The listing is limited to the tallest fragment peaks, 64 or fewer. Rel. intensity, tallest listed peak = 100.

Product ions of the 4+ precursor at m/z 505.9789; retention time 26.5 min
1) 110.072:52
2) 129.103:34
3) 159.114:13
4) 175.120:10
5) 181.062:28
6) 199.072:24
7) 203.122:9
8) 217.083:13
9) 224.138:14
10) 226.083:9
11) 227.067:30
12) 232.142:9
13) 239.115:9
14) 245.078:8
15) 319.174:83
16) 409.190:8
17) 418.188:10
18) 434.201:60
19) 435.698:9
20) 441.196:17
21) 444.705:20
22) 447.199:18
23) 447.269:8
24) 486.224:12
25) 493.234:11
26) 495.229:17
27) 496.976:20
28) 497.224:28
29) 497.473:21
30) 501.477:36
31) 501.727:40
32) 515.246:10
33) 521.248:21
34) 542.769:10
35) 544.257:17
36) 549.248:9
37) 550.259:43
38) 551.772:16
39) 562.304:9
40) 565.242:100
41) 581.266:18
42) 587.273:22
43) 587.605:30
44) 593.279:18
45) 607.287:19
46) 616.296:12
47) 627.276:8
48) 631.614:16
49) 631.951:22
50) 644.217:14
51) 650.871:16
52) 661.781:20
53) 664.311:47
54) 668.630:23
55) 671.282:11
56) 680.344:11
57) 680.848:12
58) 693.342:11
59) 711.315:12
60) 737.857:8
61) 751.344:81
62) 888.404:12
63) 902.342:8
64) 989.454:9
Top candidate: QDESSDKEITHSVMDSGR
Assignment confidence: very high, 99%
Mods: none
Formula: C79H129N25O35S
Monoisotopic mass: 2019.8804 Da
Precursor mass error: +3.0 ppm
Explained intensity: 68%
Cleavages seen: 17 of 17
Organism: Homo sapiens
Measured neutral mass: 2019.886 Da
Order not shown by the fragments: none
Annotation:
y1: 175.120
y2: 232.142
y3: 319.174
y4: 434.201
y5: 565.242
y6: 664.311
y7: 751.344
y8: 888.404
y8++: 444.705
y9: 989.454
y9++: 495.229
y10++: 551.772
y11++: 616.296
y12++: 680.344
y13++: 737.857
y14+++: 521.248
y15+++: 550.259
y16+++: 593.279
y17+++: 631.614
b13+++: 486.224
y8-H2O++: 435.698
y10-H2O++: 542.769
y11-H2O++: 607.287
b2-H2O: 226.083
b2-NH3: 227.067
b6-H2O: 644.217
b8-NH3: 902.342
b11-NH3++: 627.276
parent-H2O++++: 501.477
parent-NH3++++: 501.727
internal-ES-H2O: 199.072
internal-ES: 217.083
internal-TH: 239.115
internal-DE: 245.078
immonium H: 110.072
y17+++ isotope: 631.951
y12++ isotope: 680.848

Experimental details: The sample was taken from Homo sapiens. These are HCD spectra.